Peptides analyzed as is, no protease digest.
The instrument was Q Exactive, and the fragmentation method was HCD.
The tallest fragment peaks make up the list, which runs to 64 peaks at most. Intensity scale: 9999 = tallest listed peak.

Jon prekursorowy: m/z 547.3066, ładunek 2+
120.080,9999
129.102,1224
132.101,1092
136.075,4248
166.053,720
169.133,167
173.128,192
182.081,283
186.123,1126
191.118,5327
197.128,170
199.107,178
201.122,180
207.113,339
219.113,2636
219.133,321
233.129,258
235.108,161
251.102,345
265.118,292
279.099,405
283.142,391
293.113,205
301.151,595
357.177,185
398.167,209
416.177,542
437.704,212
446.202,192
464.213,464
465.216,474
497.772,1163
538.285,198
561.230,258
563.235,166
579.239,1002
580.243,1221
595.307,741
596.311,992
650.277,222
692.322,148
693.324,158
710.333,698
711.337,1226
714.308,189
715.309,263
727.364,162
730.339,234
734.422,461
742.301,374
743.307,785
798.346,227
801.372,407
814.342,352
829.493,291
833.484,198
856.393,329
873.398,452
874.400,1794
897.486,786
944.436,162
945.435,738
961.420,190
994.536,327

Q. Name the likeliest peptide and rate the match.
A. VPYLRVTVM[Oxidation] 95%

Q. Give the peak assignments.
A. 136.075 Y immonium, 166.053 y1+, 169.133 a2+, 197.128 b2+, 201.122 y2-CH4SO+, 265.118 y2+, 497.772 y8++, 734.422 y6+, 829.493 b7+, 833.484 y7-CH4SO+, 897.486 y7+, 994.536 y8+
Probable co-eluting peptide: FAYDGKDYL, charge 2, m/z 546.25; its peaks: 132.101 y1+, 219.113 b2+, 538.285 y4+, 595.307 y5+, 710.333 y6+, 873.398 y7+, 944.436 y8+